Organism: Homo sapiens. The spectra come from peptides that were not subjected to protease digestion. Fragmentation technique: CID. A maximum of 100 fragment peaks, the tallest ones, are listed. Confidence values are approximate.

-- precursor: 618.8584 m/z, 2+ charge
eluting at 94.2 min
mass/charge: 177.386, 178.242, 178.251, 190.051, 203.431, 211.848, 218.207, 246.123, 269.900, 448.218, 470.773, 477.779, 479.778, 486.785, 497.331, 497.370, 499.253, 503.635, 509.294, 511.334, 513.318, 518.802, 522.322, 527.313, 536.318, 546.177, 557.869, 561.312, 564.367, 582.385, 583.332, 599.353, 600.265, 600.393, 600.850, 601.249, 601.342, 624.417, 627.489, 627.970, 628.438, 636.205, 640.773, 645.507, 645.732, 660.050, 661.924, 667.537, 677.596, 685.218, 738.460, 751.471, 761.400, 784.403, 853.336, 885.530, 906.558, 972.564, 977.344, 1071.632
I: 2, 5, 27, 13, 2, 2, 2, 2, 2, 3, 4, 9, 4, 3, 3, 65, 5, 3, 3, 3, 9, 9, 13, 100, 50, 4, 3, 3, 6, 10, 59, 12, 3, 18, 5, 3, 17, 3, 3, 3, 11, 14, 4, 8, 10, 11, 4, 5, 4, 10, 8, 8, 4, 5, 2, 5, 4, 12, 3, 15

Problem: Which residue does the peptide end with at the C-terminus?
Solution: F = phenylalanine.

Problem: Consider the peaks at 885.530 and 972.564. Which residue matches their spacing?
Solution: They sit 87.034 apart, and that matches serine (S) (residue mass 87.032).

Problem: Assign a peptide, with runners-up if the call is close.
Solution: RLGLALNFSVF
Match probability: 99%

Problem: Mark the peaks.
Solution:
527.313,b(10)-H2O++
536.318,b(10)++
1071.632,b(10)+
972.564,b(9)+
477.779,b(9)-H2O++
738.460,b(7)+
499.253,y(4)+
885.530,b(8)+
624.417,b(6)+
448.218,NFSV internal
511.334,b(5)+
486.785,b(9)++

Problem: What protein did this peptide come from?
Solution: 14-3-3 protein eta (YWHAH, Q04917), residues 172 to 182 (not unique: other genes encoding it, 5).

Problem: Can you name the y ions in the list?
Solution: y4.

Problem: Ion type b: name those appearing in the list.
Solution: b5, b6, b7, b8, b9 and b10.

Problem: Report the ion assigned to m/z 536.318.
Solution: The ion at m/z 536.318 is b(10)++, corresponding to the first 10 residues (RLGLALNFSV), charge 2+.